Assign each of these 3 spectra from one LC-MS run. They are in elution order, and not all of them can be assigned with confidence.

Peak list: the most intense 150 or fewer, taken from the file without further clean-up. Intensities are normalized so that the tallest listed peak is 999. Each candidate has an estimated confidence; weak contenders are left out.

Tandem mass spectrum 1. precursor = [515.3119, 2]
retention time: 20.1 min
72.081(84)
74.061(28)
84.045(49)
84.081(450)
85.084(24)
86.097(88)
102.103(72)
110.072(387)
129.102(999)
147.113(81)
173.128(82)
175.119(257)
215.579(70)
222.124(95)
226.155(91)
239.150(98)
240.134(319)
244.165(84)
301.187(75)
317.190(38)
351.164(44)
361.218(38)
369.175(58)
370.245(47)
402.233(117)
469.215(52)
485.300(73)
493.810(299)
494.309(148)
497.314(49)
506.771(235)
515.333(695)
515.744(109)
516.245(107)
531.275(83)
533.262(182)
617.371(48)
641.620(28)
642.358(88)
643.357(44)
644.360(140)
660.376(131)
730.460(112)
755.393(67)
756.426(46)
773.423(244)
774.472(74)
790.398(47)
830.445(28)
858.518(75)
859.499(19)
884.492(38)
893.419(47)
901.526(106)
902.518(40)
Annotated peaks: -
Candidate peptides: no confident match
Measured neutral mass: 1028.609 Da

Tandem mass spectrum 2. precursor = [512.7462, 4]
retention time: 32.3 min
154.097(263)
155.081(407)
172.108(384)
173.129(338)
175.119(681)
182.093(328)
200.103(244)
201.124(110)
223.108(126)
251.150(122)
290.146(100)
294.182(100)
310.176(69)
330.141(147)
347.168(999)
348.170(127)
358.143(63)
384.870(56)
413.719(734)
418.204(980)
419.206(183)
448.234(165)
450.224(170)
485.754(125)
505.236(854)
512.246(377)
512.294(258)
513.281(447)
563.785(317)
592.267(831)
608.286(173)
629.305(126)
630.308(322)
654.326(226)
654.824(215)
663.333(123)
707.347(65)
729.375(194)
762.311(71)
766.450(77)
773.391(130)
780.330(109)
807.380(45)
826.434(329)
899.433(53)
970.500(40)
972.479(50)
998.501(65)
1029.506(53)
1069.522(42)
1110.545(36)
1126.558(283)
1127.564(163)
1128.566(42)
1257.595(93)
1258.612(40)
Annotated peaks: -
Candidate peptides: unassigned
Measured neutral mass: 2046.956 Da

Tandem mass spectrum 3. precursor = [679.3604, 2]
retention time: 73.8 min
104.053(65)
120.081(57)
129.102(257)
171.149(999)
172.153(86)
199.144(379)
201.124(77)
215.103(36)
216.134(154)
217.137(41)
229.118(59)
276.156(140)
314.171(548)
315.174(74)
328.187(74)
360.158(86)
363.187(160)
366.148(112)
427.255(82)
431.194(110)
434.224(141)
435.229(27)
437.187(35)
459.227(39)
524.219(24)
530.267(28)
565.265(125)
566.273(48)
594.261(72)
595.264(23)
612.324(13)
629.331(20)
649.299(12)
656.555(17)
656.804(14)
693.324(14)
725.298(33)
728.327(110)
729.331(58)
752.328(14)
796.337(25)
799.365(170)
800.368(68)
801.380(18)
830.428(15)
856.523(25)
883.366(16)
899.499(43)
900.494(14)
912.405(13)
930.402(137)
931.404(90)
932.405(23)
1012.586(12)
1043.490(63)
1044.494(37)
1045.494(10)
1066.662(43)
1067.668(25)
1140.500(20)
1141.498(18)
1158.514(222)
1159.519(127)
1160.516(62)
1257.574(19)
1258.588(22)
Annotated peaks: -
Candidate peptides: unidentified
Measured neutral mass: 1356.706 Da

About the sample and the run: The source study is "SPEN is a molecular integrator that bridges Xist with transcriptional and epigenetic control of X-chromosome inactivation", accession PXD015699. The sample under study is from Mus musculus. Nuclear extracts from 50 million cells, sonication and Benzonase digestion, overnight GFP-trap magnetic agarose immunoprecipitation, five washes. The peptides result from digestion with trypsin. The spectra come from Q Exactive HF-X, and fragmentation was by HCD.